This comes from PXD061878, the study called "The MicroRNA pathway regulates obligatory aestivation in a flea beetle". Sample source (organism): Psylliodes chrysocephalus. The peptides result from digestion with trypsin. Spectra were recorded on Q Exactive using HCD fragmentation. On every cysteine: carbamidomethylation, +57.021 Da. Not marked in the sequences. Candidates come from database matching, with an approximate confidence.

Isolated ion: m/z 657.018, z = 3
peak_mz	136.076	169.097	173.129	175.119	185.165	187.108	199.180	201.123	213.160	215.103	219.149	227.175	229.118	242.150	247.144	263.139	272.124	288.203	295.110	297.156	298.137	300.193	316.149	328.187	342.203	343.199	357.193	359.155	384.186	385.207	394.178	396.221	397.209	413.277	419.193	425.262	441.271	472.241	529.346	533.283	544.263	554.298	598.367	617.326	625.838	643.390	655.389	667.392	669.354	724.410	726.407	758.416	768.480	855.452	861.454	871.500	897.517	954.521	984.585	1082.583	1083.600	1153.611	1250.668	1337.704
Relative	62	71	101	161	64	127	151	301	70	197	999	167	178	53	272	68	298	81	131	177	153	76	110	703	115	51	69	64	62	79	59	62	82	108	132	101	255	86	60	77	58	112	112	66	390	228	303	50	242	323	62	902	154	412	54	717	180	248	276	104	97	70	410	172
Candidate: unidentified